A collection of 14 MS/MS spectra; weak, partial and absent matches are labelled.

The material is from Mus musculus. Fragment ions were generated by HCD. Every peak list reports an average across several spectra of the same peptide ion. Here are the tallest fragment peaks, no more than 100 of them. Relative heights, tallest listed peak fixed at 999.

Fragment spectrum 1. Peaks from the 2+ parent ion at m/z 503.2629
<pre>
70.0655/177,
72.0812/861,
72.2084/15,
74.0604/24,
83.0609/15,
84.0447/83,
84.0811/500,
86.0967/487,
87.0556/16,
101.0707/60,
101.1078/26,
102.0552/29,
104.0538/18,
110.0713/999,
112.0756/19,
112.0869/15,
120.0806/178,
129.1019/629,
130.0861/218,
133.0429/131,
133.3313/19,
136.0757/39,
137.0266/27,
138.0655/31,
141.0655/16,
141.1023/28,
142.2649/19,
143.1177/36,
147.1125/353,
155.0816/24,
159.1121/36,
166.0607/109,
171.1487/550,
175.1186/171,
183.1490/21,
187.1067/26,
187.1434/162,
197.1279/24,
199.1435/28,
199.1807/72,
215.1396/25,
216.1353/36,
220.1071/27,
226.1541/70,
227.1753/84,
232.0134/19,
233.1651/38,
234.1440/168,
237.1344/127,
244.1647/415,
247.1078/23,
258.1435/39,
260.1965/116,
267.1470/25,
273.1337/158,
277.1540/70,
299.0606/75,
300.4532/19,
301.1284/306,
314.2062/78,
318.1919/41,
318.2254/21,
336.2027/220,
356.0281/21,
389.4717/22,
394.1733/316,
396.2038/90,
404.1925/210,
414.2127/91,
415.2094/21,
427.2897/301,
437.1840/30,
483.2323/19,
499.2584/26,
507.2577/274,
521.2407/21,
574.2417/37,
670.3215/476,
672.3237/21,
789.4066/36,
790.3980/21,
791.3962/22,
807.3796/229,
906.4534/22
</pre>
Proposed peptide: VVHYLC(+57.02)SK
Reliability: confident, 99%
Calculated monoisotopic mass: 1004.5113 Da; From protein: Lysosomal phospholipase A and acyltransferase (Pla2g15, Q8VEB4); Residues whose order the peaks leave open: none
Fragment matches: y1 147.11 | y2 234.14 | y3 394.17 | y4 507.26 | y5 670.32 | y6 807.38 | y6++ 404.19 | y7 906.45 | b2 199.14 | b3 336.20 | y1-H2O 129.10 | y1-NH3 130.09 | y2-H2O 216.14 | b3-H2O 318.19 | a2 171.15 | internal-VH 237.13 | internal-HY-CO 273.13 | internal-YL 277.15 | internal-HY 301.13 | internal-HYL 414.21 | internal-YLC(+57.02) 437.18 | internal-HYLC(+57.02) 574.24 | imm V 72.08 | imm K-NH3 84.08 | imm L/I 86.10 | imm K 101.11 | imm H 110.07 | imm C(cam) 133.04 | imm Y 136.08 | internal-HYL isotope 415.21

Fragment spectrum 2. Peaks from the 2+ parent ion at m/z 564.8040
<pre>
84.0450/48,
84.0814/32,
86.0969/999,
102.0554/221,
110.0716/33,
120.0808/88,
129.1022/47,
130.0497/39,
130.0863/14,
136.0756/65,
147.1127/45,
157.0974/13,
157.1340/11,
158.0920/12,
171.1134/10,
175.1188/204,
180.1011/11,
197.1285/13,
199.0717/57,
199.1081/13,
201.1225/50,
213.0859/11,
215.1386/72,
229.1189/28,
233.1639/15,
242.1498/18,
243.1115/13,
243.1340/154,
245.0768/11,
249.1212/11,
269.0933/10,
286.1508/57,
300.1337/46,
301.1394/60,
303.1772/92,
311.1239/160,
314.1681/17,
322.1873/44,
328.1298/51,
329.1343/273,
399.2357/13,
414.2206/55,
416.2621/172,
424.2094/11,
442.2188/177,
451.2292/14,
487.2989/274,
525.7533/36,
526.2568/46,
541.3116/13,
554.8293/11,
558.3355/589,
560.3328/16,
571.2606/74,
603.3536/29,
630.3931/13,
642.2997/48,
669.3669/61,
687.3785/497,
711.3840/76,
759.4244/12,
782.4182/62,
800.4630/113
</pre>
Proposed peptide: QAELEAAIQR
Reliability: confident, 99%
Calculated monoisotopic mass: 1127.5935 Da; From protein: Putative RNA polymerase II subunit B1 CTD phosphatase Rpap2 (Rpap2, Q8VC34); Residues whose order the peaks leave open: Q1-E3
Fragment matches: y1 175.12 | y2 303.18 | y3 416.26 | y4 487.30 | y5 558.34 | y6 687.38 | y7 800.46 | y1-NH3 158.09 | y2-NH3 286.15 | y3-NH3 399.24 | y5-NH3 541.31 | y6-H2O 669.37 | internal-EL-CO 215.14 | internal-IQ 242.15 | internal-EL 243.13 | internal-AEL 314.17 | imm E-H2O 84.05 | imm L/I 86.10 | imm E 102.06

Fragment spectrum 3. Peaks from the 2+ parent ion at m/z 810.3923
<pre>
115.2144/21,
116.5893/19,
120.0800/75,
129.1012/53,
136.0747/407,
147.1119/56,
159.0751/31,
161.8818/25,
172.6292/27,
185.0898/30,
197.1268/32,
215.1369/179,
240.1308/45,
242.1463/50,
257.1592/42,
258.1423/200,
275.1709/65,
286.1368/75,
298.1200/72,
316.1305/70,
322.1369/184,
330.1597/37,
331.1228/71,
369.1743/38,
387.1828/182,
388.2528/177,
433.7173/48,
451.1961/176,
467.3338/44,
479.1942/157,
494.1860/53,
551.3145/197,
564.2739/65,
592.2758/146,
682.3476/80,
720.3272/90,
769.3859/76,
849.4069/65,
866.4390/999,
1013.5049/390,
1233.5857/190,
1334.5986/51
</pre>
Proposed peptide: GDITGYFPSMYLQK
Reliability: confident, 99%
Calculated monoisotopic mass: 1618.7701 Da; From protein: Neutrophil cytosol factor 1 (Ncf1, Q09014); Residues whose order the peaks leave open: G1-I3, G5-Y6
Fragment matches: y1 147.11 | y2 275.17 | y3 388.25 | y4 551.31 | y5 682.35 | y6 769.39 | y7 866.44 | y7++ 433.72 | y8 1013.50 | y10 1233.59 | b3 286.14 | b4 387.18 | y1-H2O 129.10 | y2-H2O 257.16 | y7-NH3 849.41 | b4-H2O 369.17 | a3 258.14 | internal-TG 159.08 | internal-PS 185.09 | internal-IT-H2O 197.13 | internal-IT 215.14 | internal-LQ 242.15 | internal-PSM-H2O 298.12 | internal-PSM 316.13 | internal-TGY 322.14 | internal-DIT 330.16 | internal-PSMY 479.19 | internal-PSMYL 592.28 | internal-PSMYLQ 720.33 | imm F 120.08 | imm Y 136.07

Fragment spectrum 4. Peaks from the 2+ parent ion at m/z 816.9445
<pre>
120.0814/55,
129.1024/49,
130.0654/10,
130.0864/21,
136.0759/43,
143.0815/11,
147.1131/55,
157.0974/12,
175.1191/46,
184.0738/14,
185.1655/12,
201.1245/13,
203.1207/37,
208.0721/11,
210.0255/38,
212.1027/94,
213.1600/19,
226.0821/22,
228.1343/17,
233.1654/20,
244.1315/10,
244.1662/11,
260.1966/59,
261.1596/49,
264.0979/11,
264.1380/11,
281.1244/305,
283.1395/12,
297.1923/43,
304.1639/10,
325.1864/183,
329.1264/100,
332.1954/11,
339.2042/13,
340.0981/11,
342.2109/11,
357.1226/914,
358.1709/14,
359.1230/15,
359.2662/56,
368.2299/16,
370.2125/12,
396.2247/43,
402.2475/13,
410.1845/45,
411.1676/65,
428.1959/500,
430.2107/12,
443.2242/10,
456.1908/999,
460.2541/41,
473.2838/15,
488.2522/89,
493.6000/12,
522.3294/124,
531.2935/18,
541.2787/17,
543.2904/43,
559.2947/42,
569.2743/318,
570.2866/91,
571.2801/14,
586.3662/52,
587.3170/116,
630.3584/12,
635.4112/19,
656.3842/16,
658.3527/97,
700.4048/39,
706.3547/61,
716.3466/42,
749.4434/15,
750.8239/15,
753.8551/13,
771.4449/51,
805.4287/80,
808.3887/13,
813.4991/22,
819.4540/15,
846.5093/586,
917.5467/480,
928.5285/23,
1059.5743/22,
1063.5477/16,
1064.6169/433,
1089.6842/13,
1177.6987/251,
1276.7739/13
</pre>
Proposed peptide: Q(-17.03)NMVLFAPNIYVLK
Reliability: confident, 99%
Calculated monoisotopic mass: 1631.8745 Da; Residues whose order the peaks leave open: Q1-N2, P8-N9
Fragment matches: y1 147.11 | y2 260.20 | y3 359.27 | y4 522.33 | y5 635.41 | y7 846.51 | y8 917.55 | y9 1064.62 | y10 1177.70 | y11 1276.77 | b2 226.08 | b3 357.12 | b4 456.19 | b5 569.27 | b6 716.35 | y1-H2O 129.10 | y1-NH3 130.09 | b2-H2O 208.07 | b3-NH3 340.10 | a3 329.13 | a4 428.20 | a5 541.28 | internal-VL-CO 185.17 | internal-PN 212.10 | internal-VL 213.16 | internal-NI 228.13 | internal-LF-CO 233.17 | internal-LF 261.16 | internal-APN 283.14 | internal-PNI 325.19 | internal-LFA 332.20 | internal-APNI 396.22 | internal-FAPN 430.21 | internal-PNIY 488.25 | internal-PNIYV 587.32 | internal-PNIYVL 700.40 | imm F 120.08 | imm Y 136.08 | b5 isotope 570.29 | b5 2nd isotope 571.28

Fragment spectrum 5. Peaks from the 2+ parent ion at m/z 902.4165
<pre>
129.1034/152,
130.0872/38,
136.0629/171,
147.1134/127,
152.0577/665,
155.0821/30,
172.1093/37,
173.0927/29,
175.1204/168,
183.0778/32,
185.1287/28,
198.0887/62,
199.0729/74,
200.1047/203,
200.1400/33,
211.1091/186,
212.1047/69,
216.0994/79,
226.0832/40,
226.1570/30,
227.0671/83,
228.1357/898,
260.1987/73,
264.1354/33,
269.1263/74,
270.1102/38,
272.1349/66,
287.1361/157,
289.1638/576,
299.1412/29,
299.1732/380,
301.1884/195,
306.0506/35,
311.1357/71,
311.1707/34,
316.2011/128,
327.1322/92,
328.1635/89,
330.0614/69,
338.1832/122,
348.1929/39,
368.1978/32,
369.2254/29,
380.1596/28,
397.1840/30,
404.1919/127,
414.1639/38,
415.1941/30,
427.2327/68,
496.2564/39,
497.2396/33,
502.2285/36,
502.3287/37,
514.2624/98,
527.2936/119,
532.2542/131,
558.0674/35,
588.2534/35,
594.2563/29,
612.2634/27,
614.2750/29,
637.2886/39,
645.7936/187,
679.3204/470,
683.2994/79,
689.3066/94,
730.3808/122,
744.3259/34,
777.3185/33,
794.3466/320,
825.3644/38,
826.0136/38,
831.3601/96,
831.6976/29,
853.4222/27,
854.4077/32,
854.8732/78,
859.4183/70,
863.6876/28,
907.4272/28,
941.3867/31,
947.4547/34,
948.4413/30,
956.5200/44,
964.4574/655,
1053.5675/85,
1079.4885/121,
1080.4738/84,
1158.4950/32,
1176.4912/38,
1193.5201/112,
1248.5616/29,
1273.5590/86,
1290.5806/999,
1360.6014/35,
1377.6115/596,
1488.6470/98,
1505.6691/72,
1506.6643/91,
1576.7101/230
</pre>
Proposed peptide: VQAQSPNDGLDFQDNR
Reliability: confident, 99%
Calculated monoisotopic mass: 1802.8184 Da; From protein: Sialidase-2 (Neu2, Q9JMH3); Residues whose order the peaks leave open: V1-Q2
Fragment matches: y1 175.12 | y2 289.16 | y3 404.19 | y4 532.25 | y5 679.32 | y6 794.35 | y7 907.43 | y8 964.46 | y9 1079.49 | y10 1193.52 | y11 1290.58 | y11++ 645.79 | y12 1377.61 | y12++ 689.31 | y13 1505.67 | y14 1576.71 | b2 228.14 | b3 299.17 | b4 427.23 | b5 514.26 | y2-NH3 272.13 | y6-NH3 777.32 | y10-NH3 1176.49 | y11-NH3 1273.56 | y13-NH3 1488.65 | b2-NH3 211.11 | b5-H2O 496.26 | b5-NH3 497.24 | a2 200.14 | internal-QA-CO 172.11 | internal-QS-H2O 198.09 | internal-QA 200.10 | internal-PN 212.10 | internal-QS 216.10 | internal-AQS-H2O 269.13 | internal-AQS 287.14 | internal-SPN 299.14 | internal-PND 327.13 | internal-QAQ 328.16 | internal-SPND 414.16 | internal-QAQS 415.19 | internal-PNDGLD 612.26 | y9 isotope 1080.47 | y13 isotope 1506.66

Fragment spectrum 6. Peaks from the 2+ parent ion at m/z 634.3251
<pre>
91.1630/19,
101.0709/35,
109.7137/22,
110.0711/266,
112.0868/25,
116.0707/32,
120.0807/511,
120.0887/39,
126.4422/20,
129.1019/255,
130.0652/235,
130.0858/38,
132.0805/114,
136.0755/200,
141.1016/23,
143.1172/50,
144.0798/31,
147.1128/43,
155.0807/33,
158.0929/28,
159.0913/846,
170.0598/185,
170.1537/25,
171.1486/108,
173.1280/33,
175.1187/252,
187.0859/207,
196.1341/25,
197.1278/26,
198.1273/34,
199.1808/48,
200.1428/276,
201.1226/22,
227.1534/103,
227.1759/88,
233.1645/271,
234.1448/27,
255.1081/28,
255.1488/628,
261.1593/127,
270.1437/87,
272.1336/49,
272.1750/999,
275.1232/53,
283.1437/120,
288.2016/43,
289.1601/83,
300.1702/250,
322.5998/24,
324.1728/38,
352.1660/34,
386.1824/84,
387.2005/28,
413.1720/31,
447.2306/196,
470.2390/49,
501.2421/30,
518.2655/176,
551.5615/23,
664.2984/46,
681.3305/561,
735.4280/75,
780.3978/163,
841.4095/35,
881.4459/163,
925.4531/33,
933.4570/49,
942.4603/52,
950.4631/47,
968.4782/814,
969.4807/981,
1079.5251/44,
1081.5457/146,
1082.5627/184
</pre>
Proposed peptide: WLSTVYAGTNR
Reliability: confident, 99%
Calculated monoisotopic mass: 1266.6357 Da; From protein: Probable carboxypeptidase X1 (Cpxm1, Q9Z100); Residues whose order the peaks leave open: W1-L2, G8-T9
Fragment matches: y1 175.12 | y2 289.16 | y4 447.23 | y5 518.27 | y6 681.33 | y7 780.40 | y8 881.45 | y9 968.48 | b2 300.17 | b3 387.20 | y1-NH3 158.09 | y2-NH3 272.13 | y5-NH3 501.24 | y6-NH3 664.30 | y9-H2O 950.46 | b4-H2O 470.24 | a2 272.18 | internal-LS-CO 173.13 | internal-LS 201.12 | imm R-NH3 112.09 | imm Y 136.08 | imm W 159.09 | y9 isotope 969.48

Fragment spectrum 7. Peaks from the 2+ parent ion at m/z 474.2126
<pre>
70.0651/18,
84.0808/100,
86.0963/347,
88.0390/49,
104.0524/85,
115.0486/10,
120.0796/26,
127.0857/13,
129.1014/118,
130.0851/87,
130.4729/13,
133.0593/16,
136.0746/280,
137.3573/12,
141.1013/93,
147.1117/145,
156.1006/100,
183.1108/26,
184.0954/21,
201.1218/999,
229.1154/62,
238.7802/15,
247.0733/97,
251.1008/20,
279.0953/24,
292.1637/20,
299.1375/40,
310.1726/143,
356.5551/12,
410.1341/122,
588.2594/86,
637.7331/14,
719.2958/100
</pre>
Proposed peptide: DIMDYYK
Reliability: confident, 99%
Calculated monoisotopic mass: 946.4106 Da; From protein: Zinc-alpha-2-glycoprotein (Azgp1, Q64726); Residues whose order the peaks leave open: D1-I2, D4-Y5
Fragment matches: y1 147.11 | y2 310.17 | y4 588.26 | y5 719.30 | b2 229.12 | y1-H2O 129.10 | y1-NH3 130.09 | y2-H2O 292.16 | a1 88.04 | a2 201.12 | internal-MD 247.07 | internal-DY-CO 251.10 | internal-DY 279.10 | internal-MDY 410.13 | imm K-NH3 84.08 | imm L/I 86.10 | imm M 104.05 | imm Y 136.07

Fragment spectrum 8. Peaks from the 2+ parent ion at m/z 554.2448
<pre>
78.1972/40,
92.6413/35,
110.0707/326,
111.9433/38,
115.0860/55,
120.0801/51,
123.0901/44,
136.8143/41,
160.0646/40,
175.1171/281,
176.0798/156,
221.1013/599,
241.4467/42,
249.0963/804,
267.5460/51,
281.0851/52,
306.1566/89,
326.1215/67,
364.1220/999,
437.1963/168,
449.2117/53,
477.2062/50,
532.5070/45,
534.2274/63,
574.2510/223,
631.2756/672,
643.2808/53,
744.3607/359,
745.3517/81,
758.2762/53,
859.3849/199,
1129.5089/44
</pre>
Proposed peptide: Q(-17.03)HDLGHMMR
Reliability: confident, 99%
Calculated monoisotopic mass: 1106.4750 Da; From protein: Fibronectin (Fn1, P11276); Residues whose order the peaks leave open: Q1-H2
Fragment matches: y1 175.12 | y2 306.16 | y3 437.20 | y4 574.25 | y5 631.28 | y6 744.36 | y7 859.38 | b2 249.10 | b3 364.12 | b4 477.21 | b5 534.23 | a2 221.10 | a4 449.21 | internal-GHM 326.12 | imm H 110.07 | y6 isotope 745.35

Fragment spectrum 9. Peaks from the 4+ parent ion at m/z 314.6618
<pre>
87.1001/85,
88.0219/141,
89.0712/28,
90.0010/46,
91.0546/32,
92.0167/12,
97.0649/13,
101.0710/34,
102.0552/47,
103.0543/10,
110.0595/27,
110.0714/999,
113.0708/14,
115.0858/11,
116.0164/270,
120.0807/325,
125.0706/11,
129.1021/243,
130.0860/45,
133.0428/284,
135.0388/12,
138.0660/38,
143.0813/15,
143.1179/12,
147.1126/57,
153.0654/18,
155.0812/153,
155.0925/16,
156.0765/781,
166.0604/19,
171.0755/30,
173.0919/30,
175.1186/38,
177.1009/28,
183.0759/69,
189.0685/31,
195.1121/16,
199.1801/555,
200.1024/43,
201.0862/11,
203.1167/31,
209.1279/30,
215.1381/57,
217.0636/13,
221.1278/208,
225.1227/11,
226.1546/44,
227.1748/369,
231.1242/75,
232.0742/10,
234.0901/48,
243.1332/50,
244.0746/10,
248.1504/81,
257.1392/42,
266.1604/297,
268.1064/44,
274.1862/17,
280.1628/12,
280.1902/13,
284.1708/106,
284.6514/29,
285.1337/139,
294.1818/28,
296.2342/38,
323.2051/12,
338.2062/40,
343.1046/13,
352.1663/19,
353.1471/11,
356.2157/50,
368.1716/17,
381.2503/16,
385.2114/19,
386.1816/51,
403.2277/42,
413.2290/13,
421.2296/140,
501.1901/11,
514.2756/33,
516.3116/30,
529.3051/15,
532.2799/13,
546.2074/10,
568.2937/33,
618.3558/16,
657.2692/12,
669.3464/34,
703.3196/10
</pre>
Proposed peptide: LLEAC(+57.02)TFHKH
Reliability: confident, 99%
Calculated monoisotopic mass: 1254.6179 Da; From protein: Serotransferrin (Tf, Q921I1); Residues whose order the peaks leave open: A4-C5
Fragment matches: y1 156.08 | y2 284.17 | y3 421.23 | y4 568.29 | y4++ 284.65 | y5 669.35 | b2 227.17 | b3 356.22 | y1-H2O 138.07 | y2-H2O 266.16 | b3-H2O 338.21 | a2 199.18 | internal-EA-CO 173.09 | internal-EA-H2O 183.08 | internal-EA 201.09 | internal-LE-CO 215.14 | internal-LE-H2O 225.12 | internal-AC(+57.02) 232.07 | internal-LE 243.13 | internal-FH-CO 257.14 | internal-FH 285.13 | internal-TFH-H2O 368.17 | internal-TFH 386.18 | internal-FHK 413.23 | internal-TFHK 514.28 | internal-C(+57.02)TFH 546.21 | imm E 102.06 | imm H 110.07 | imm F 120.08 | imm C(cam) 133.04

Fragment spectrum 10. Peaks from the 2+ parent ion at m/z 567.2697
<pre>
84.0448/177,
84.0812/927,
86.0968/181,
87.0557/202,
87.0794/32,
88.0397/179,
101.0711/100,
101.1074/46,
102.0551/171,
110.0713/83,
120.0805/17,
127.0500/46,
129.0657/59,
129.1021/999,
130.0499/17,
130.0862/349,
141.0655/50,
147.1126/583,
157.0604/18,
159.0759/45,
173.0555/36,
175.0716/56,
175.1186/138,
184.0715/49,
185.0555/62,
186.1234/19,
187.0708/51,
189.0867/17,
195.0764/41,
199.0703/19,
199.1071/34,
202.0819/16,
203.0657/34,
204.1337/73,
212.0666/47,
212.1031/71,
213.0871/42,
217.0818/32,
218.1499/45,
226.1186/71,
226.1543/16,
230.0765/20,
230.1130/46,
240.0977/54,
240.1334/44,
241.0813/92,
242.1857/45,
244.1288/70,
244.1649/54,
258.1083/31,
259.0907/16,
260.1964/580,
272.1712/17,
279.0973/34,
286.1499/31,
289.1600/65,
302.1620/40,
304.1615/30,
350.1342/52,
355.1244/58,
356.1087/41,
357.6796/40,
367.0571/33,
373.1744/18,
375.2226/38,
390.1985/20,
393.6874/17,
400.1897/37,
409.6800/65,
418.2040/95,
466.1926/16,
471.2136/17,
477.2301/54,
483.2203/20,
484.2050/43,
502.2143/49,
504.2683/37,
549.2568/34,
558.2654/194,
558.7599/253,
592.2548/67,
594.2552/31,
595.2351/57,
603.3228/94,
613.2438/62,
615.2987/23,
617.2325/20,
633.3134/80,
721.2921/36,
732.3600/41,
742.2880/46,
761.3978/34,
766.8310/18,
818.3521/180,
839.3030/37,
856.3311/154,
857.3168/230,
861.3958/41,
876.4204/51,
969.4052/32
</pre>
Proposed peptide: QEDKEEDLK
Reliability: confident, 99%
Calculated monoisotopic mass: 1132.5248 Da; Residues whose order the peaks leave open: Q1-E2
Fragment matches: y1 147.11 | y2 260.20 | y3 375.22 | y4 504.27 | y5 633.31 | y6 761.40 | y7 876.42 | b2 258.11 | y1-H2O 129.10 | y1-NH3 130.09 | y2-H2O 242.19 | y4-NH3++ 244.13 | y5-H2O 615.30 | b2-H2O 240.10 | b2-NH3 241.08 | b3-H2O 355.12 | b3-NH3 356.11 | b4-H2O 483.22 | b4-NH3 484.21 | b5-NH3 613.24 | b6-NH3 742.29 | b7-H2O 856.33 | b7-NH3 857.32 | b8-H2O 969.41 | a1 101.07 | a2 230.11 | precursor-H2O++ 558.27 | precursor-NH3++ 558.76 | internal-EDK 373.17 | internal-EDKE 502.21 | imm E-H2O 84.04 | imm K-NH3 84.08 | imm L/I 86.10 | imm D 88.04 | imm K 101.11 | imm E 102.06

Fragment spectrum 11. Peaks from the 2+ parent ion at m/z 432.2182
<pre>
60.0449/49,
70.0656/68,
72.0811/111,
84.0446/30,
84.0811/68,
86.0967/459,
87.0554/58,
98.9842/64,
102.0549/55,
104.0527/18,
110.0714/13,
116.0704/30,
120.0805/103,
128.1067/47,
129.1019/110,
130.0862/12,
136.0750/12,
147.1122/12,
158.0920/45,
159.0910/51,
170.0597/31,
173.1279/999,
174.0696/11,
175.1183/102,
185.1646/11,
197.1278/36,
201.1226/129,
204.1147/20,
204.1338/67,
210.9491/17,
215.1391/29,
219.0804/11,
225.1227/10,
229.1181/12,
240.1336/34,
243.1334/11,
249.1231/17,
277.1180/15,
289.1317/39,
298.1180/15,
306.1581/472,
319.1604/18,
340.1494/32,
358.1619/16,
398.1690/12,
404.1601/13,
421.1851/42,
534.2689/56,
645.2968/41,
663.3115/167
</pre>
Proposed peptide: LSELDMR
Reliability: likely, 80%
Also possible: SIELDMR (unlikely, 15%)
Fragment matches, taking the likeliest candidate: y1 175.12 | y2 306.16 | y3 421.19 | y4 534.27 | y5 663.31 | b2 201.12 | y1-NH3 158.09 | y2-NH3 289.13 | y3-NH3 404.16 | y5-H2O 645.30 | a2 173.13 | internal-EL-CO 215.14 | internal-EL-H2O 225.12 | internal-LD 229.12 | internal-EL 243.13 | internal-ELD-H2O 340.15 | internal-ELD 358.16 | imm S 60.04 | imm E-H2O 84.04 | imm L/I 86.10 | imm E 102.05 | imm M 104.05

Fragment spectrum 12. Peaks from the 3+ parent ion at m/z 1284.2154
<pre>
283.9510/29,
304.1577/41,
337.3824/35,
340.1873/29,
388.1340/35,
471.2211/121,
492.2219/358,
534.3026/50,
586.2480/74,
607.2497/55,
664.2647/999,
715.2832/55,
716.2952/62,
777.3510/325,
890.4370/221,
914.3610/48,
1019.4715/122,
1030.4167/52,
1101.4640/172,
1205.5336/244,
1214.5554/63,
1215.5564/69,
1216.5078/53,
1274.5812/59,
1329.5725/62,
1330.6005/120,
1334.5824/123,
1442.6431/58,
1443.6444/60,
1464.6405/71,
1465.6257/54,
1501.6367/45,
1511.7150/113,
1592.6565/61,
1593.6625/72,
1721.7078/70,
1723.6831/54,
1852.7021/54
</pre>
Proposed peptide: DLPPFEDESEGLLGTEGPMEEEEDGEELIGDGMER
Reliability: probable, 90%
Calculated monoisotopic mass: 3849.6245 Da; From protein: DNA replication licensing factor MCM2 (Mcm2, P97310); Residues whose order the peaks leave open: D1-S9, E10-G11, G14-D24, G25-E26, G32-M33, E34-R35
Fragment matches: y2 304.16 | y4 492.22 | y5 607.25 | y6 664.26 | y7 777.35 | y8 890.44 | y9 1019.47 | y11 1205.53 | b9 1030.42 | b11 1216.51 | b12 1329.57 | b13 1442.64 | y13-H2O++ 716.30 | internal-EEE 388.13 | internal-PPFE 471.22 | internal-PPFED 586.25 | internal-PPFEDE 715.28 | b13 isotope 1443.64

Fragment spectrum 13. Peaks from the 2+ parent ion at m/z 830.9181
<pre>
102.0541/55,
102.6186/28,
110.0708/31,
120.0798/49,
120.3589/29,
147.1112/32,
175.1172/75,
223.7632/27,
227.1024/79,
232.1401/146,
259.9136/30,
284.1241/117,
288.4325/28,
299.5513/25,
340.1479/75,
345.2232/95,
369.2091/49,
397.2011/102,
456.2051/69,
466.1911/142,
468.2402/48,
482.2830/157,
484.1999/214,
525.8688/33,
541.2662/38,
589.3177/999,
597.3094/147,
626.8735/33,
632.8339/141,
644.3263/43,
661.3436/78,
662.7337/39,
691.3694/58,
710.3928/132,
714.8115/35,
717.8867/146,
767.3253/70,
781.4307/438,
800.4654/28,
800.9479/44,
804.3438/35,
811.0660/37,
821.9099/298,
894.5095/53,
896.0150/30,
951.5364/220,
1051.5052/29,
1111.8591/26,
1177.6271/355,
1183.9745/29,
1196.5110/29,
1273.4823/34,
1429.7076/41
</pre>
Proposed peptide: Q(-17.03)DLGSPEGIALDHLGR
Reliability: confident, 99%
Calculated monoisotopic mass: 1659.8216 Da; From protein: Nidogen-1 (Nid1, P10493); Residues whose order the peaks leave open: Q1-D2, P6-E7
Fragment matches: y1 175.12 | y2 232.14 | y3 345.22 | y4 482.28 | y5 597.31 | y6 710.39 | y7 781.43 | y8 894.51 | y9 951.54 | y11 1177.63 | y11++ 589.32 | y12++ 632.83 | y13++ 661.34 | y14++ 717.89 | b3 340.15 | b5 484.20 | b8 767.33 | b14 1429.71 | b5-H2O 466.19 | a5 456.21 | precursor-H2O++ 821.91 | internal-PE 227.10 | internal-PEG 284.12 | internal-PEGI 397.20 | internal-PEGIA 468.24 | imm E 102.05 | imm H 110.07

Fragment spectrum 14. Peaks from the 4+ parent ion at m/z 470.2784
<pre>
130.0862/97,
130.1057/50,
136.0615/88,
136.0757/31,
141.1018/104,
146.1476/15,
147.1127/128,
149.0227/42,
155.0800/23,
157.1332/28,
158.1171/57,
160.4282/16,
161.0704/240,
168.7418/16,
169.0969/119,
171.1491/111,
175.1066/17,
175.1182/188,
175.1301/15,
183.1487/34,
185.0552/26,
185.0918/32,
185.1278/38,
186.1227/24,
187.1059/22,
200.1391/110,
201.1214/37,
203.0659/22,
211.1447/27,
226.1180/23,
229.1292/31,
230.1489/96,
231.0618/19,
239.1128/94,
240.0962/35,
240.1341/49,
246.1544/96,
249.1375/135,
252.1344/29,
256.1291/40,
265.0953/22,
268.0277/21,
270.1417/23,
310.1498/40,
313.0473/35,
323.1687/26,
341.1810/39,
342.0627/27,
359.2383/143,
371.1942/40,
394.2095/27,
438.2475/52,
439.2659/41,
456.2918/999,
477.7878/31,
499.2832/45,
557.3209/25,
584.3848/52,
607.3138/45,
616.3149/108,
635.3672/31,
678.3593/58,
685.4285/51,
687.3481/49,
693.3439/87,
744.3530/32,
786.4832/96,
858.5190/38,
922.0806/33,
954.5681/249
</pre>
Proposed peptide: QQAKPAATKPATTKPLAR
Reliability: probable, 90%
Calculated monoisotopic mass: 1877.0847 Da; Residues whose order the peaks leave open: Q1-K9, P10-A11
Fragment matches: y1 175.12 | y2 246.15 | y3 359.24 | y4 456.29 | y5 584.38 | y6 685.43 | y7 786.48 | y9 954.57 | y9++ 477.79 | y4-NH3 439.27 | b2-H2O 239.11 | b2-NH3 240.10 | b3-H2O 310.15 | b4-H2O 438.25 | b6-NH3 607.31 | b7-NH3 678.36 | a2 229.13 | internal-PA-CO 141.10 | internal-LA-CO 157.13 | internal-PA 169.10 | internal-PL-CO 183.15 | internal-LA 185.13 | internal-AK 200.14 | internal-PL 211.14 | internal-TK 230.15 | internal-PAA 240.13 | internal-PAT-H2O 252.13 | internal-PAT 270.14 | internal-PAAT 341.18 | internal-PATT 371.19 | internal-PATTK 499.28